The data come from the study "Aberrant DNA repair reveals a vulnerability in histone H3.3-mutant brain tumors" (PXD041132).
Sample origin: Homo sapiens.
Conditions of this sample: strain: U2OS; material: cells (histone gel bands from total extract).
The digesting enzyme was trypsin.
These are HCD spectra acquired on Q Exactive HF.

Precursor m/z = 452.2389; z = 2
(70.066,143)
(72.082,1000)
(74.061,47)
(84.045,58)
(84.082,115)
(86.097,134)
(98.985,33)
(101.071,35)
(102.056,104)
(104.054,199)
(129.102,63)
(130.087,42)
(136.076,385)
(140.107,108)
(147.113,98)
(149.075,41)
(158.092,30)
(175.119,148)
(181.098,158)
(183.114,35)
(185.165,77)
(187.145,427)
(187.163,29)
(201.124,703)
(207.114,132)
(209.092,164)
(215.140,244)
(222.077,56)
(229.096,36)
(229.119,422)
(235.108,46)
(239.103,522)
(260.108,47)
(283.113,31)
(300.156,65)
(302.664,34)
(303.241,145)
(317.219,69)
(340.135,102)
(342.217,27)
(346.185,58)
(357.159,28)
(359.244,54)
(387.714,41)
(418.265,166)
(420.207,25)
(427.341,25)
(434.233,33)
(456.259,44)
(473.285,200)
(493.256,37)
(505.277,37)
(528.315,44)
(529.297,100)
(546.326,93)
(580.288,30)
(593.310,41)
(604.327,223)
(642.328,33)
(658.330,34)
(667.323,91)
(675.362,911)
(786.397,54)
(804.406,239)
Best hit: VEAMNK[Propionyl]R
Probability correct: 90%
Modifications: propionylation on K6; Theoretical neutral mass: 902.4644 Da; Precursor error: -1.3 ppm; Explained intensity: 51%; Backbone bonds with an ion: 6 of 6; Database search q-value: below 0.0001; Precursor neutral mass: 902.463 Da
Fragment annotation:
imm V 72.082
imm E-18 84.045
imm E 102.056
imm M 104.054
y1-17 158.092
y1 175.119
a2 201.124
b2 229.119
b3 300.156
y4^2+ 302.664
y2-17 342.217
y2 359.244
y3-17 456.259
y3 473.285
y4 604.327
y5-17 658.330
y5 675.362
y6-18 786.397
y6 804.406